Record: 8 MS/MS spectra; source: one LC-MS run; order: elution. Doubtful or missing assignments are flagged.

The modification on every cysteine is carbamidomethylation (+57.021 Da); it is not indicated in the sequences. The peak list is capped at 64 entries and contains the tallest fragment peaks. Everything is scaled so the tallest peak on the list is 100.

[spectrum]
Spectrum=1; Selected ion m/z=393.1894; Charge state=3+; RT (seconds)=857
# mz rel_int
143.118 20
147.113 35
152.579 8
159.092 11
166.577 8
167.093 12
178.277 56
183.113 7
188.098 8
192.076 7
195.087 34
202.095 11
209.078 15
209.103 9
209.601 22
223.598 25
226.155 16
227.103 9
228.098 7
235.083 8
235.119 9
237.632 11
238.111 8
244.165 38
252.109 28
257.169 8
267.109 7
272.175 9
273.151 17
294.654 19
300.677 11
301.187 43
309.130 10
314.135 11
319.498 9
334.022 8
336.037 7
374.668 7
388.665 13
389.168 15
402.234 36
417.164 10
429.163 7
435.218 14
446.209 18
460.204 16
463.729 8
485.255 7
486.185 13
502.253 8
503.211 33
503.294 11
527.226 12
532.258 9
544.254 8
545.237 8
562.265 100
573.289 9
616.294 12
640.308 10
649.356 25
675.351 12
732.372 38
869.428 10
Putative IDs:
- [+43.0058]-AHGHGICTGPK - 85%
Molecular formula: C48H76N18O15S; Calculated monoisotopic mass: 1176.5458 Da; Precursor error: +0.5 ppm; Bonds covered: 10 of 10
Assignments: 562.265 -> y5; 301.187 -> y3; 244.165 -> y2; 732.372 -> y7; 402.234 -> y4; 147.113 -> y1; 195.087 -> int(HG); 503.211 -> b5; 252.109 -> b2; 223.598 -> b4²⁺; 226.155 -> y2-H2O; 389.168 -> int(HGHG); 435.218 -> y8²⁺; 388.665 -> b7²⁺; 675.351 -> y6; 616.294 -> b6; 167.093 -> int(HG-CO); 869.428 -> y8; 309.130 -> b3; 532.258 -> y10²⁺; 544.254 -> y5-H2O; 463.729 -> y9²⁺; 545.237 -> y5-NH3

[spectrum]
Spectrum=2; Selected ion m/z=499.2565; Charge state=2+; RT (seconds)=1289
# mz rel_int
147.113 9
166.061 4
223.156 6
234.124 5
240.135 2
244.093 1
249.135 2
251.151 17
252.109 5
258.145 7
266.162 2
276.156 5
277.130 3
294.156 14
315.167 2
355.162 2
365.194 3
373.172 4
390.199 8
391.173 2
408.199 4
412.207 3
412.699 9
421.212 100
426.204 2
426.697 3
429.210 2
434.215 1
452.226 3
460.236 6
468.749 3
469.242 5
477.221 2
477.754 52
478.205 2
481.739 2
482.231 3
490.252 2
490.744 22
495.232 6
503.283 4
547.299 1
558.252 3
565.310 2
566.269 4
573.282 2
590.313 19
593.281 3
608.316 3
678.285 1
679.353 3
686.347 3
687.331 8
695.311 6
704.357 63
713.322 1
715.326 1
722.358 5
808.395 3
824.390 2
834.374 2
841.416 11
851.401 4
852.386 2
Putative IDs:
- [+43.0058]-LHNSLNEK - 85%
Molecular formula: C41H68N14O15; Calculated monoisotopic mass: 996.4989 Da; Precursor error: -0.4 ppm; Bonds covered: 7 of 7
Assignments: 421.212 -> y7²⁺; 704.357 -> y6; 490.744 -> p-NH3²⁺; 590.313 -> y5; 294.156 -> b2; 841.416 -> y7; 147.113 -> y1; 412.699 -> y7-NH3²⁺; 390.199 -> y3; 687.331 -> y6-NH3; 258.145 -> y2-H2O; 495.232 -> b4; 722.358 -> b6; 276.156 -> y2; 252.109 -> int(HN); 408.199 -> b3; 503.283 -> y4; 851.401 -> b7; 373.172 -> y3-NH3; 412.207 -> y7-H2O²⁺; 452.226 -> int(HNSL); 608.316 -> b5; 686.347 -> y6-H2O; 834.374 -> b7-NH3; 490.252 -> p-H2O²⁺; 266.162 -> a2; 426.204 -> b7²⁺; 315.167 -> int(NSL); 429.210 -> int(NSLN); 478.205 -> b4-NH3; 824.390 -> y7-NH3; 391.173 -> b3-NH3; 477.221 -> b4-H2O; 244.093 -> int(NE)

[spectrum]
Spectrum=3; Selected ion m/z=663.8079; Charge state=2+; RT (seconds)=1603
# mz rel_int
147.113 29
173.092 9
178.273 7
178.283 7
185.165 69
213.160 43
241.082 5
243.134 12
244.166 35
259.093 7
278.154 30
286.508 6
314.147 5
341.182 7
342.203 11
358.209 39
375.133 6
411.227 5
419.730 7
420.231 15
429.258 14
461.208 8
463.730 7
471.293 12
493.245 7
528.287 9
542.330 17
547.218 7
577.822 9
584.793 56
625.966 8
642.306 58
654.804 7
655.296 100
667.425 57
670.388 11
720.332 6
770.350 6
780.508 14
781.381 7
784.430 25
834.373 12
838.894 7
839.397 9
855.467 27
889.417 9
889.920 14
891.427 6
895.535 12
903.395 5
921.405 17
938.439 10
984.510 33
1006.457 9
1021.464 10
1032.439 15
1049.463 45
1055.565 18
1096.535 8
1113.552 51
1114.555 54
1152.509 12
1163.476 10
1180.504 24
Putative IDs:
- [+43.0058]-DLERYNSQMK - 80%
Assignments: 655.296 -> p-NH3²⁺; 584.793 -> y9²⁺; 1049.463 -> b8; 278.154 -> y2; 147.113 -> y1; 1180.504 -> b9; 921.405 -> b7; 1032.439 -> b8-NH3; 834.373 -> b6; 1152.509 -> a9; 1163.476 -> b9-NH3; 1021.464 -> a8; 461.208 -> b7²⁺; 654.804 -> p-H2O²⁺; 463.730 -> y7²⁺; 493.245 -> y4; 720.332 -> b5; 770.350 -> y6; 903.395 -> b7-H2O

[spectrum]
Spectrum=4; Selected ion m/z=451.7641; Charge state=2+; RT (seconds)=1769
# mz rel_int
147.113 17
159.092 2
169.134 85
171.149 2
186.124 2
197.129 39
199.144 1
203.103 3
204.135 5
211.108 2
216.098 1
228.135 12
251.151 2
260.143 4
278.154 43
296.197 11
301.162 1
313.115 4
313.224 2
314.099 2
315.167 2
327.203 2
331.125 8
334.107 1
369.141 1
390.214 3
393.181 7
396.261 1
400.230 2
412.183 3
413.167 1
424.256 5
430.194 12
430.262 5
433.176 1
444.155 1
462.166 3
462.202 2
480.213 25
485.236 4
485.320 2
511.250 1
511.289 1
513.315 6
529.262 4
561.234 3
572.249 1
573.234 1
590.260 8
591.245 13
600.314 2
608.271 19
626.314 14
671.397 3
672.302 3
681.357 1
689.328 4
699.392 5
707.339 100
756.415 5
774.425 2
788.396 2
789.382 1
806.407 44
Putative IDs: unidentified

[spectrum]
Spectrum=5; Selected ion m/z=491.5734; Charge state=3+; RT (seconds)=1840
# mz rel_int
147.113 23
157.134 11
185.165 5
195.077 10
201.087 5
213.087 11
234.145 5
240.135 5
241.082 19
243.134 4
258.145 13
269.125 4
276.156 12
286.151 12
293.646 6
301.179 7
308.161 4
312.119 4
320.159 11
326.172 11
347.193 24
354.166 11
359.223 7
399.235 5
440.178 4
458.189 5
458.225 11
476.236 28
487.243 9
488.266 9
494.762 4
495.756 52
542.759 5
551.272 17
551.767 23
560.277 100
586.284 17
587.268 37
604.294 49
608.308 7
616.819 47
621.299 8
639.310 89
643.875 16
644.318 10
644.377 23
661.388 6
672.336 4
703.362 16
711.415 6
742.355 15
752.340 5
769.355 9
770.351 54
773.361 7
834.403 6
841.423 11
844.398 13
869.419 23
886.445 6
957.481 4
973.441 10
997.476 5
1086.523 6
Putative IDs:
- EE[-18.0106]IERMVQEAEK - 60%
- E[-18.0106]EIERMVQEAEK - 30%
These differ only in where the modification sits.
Assignments (top candidate): 560.277 -> y9²⁺; 639.310 -> b5; 770.351 -> b6; 495.756 -> y8²⁺; 604.294 -> y5; 616.819 -> y10²⁺; 587.268 -> y5-NH3; 476.236 -> y4; 347.193 -> y3; 869.419 -> b7; 147.113 -> y1; 551.767 -> y9-NH3²⁺; 241.082 -> b2; 586.284 -> y5-H2O; 551.272 -> y9-H2O²⁺; 703.362 -> y6; 742.355 -> a6; 258.145 -> y2-H2O; 276.156 -> y2; 286.151 -> int(ER); 841.423 -> a7; 320.159 -> b5²⁺; 326.172 -> a3; 458.225 -> y4-H2O; 354.166 -> b3; 213.087 -> a2; 487.243 -> y8-NH3²⁺; 621.299 -> b5-H2O; 608.308 -> y10-NH3²⁺; 293.646 -> y5-H2O²⁺; 834.403 -> y7; 458.189 -> int(QEAE); 399.235 -> int(IER); 752.340 -> b6-H2O; 201.087 -> int(EA); 997.476 -> b8; 243.134 -> int(IE); 672.336 -> y11²⁺

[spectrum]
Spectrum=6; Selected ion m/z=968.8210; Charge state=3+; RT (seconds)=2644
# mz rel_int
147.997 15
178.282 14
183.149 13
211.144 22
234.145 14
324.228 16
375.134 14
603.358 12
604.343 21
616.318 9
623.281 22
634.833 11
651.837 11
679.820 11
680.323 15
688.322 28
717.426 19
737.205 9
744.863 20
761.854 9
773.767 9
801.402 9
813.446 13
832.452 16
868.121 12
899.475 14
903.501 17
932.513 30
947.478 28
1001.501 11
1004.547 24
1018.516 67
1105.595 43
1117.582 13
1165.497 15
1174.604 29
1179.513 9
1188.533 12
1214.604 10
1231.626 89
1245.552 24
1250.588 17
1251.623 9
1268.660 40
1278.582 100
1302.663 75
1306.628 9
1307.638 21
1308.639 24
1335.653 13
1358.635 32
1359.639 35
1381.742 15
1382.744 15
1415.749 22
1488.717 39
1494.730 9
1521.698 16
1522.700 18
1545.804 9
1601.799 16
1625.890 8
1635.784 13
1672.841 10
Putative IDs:
- VDCLSSERMSLPLLAGGVADDINTNKK selected as M+1 - 90%
Molecular formula: C121H207N35O43S2; Calculated monoisotopic mass: 2902.4528 Da; Bonds covered: 14 of 26
Assignments: 1278.582 -> b11; 1231.626 -> y12; 1302.663 -> y13; 1018.516 -> y9; 1488.717 -> b13; 1174.604 -> y11; 947.478 -> y8; 688.322 -> b12²⁺; 211.144 -> int(LP); 1415.749 -> y14; 604.343 -> y5; 744.863 -> b13²⁺; 717.426 -> y6; 1250.588 -> a11; 832.452 -> y7; 1601.799 -> b14; 324.228 -> int(LPL); 1165.497 -> b10; 375.134 -> b3; 1117.582 -> y10; 183.149 -> int(LP-CO); 813.446 -> y16²⁺; 651.837 -> y13²⁺; 1672.841 -> b15; 1214.604 -> y12-NH3; 1306.628 -> b25-NH3²⁺; 801.402 -> b14²⁺; 616.318 -> y12²⁺; 1625.890 -> y16

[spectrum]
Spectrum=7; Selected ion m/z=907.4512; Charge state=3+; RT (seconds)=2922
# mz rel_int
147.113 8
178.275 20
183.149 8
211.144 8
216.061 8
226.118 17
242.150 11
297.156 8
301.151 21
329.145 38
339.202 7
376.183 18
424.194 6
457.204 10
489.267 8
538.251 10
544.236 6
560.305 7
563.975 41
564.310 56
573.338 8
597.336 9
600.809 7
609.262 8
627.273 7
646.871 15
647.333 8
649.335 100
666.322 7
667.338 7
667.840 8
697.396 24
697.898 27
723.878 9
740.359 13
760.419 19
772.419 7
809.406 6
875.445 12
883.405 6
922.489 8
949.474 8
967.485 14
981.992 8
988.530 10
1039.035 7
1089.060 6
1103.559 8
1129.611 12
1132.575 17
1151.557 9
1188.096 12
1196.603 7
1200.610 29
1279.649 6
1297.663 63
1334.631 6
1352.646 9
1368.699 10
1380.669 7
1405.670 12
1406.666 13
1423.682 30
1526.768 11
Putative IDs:
- [+43.0058]-GDLQSTLLEGHGTAPPDLDLSAINDK - 80%
Assignments: 649.335 -> y12²⁺; 1297.663 -> y12; 329.145 -> b3; 1423.682 -> b14; 1200.610 -> y11; 301.151 -> a3; 760.419 -> y7; 376.183 -> y3; 1132.575 -> y22²⁺; 1406.666 -> b14-NH3; 740.359 -> b7-H2O; 1405.670 -> b14-H2O; 875.445 -> y8; 1188.096 -> y23-NH3²⁺; 1526.768 -> y15; 242.150 -> int(LQ); 457.204 -> b4; 988.530 -> y9; 538.251 -> int(PPDLD); 1368.699 -> y13; 1352.646 -> b13; 216.061 -> b2; 489.267 -> y4; 147.113 -> y1; 647.333 -> y6; 1103.559 -> y10; 981.992 -> y19²⁺; 1196.603 -> y23²⁺; 600.809 -> y11²⁺; 560.305 -> y5; 627.273 -> b6-H2O; 1089.060 -> y21²⁺; 1279.649 -> y12-H2O; 1334.631 -> b13-H2O; 544.236 -> b5

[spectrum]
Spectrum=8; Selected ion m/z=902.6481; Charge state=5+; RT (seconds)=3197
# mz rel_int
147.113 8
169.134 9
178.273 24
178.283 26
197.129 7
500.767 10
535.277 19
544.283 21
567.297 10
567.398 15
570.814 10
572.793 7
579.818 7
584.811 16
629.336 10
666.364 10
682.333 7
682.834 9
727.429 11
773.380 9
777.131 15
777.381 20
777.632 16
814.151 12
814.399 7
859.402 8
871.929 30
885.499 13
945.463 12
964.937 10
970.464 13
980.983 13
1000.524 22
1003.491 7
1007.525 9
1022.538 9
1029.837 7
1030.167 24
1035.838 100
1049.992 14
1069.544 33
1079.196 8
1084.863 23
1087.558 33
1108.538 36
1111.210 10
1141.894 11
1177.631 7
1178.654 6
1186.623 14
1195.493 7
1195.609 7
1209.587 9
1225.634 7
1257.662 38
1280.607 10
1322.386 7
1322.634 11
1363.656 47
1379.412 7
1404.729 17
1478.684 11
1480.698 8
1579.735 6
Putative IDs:
- LRLALCSADSVAFPVLTHSTRN[+0.9840]GLPDHTDPEDNEIVCFLK - 55%
- LRLALCSADSVAFPVLTHSTR[+0.9840]NGLPDHTDPEDNEIVCFLK - 30%
These differ only in where the modification sits.
Assignments (top candidate): 1035.838 -> y27³⁺; 1363.656 -> y11; 1257.662 -> b12; 1108.538 -> y29³⁺; 1087.558 -> b10; 1069.544 -> b10-H2O; 1084.863 -> y28³⁺; 1000.524 -> b9; 544.283 -> b10²⁺; 535.277 -> b10-H2O²⁺; 1404.729 -> b13; 584.811 -> b11-H2O²⁺; 567.398 -> b5; 1186.623 -> b11; 1049.992 -> y18²⁺; 885.499 -> b8; 970.464 -> y25³⁺; 727.429 -> b6; 1478.684 -> y12; 629.336 -> b12²⁺; 567.297 -> y4; 964.937 -> y16²⁺; 666.364 -> y5; 500.767 -> b9²⁺; 169.134 -> int(PV-CO); 682.834 -> y11²⁺ M+1; 1022.538 -> y8; 147.113 -> y1; 1003.491 -> y26³⁺; 682.333 -> y11²⁺; 1225.634 -> b23-H2O²⁺; 197.129 -> int(PV); 1579.735 -> y13

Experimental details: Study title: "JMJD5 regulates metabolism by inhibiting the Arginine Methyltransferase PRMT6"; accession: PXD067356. The study covers Homo sapiens and Mus musculus. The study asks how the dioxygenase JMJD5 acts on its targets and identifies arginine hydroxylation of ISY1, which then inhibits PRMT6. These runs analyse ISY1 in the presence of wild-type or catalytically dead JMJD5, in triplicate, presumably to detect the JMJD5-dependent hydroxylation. Protease used: trypsin. Acquisition: HCD on Orbitrap Fusion Lumos.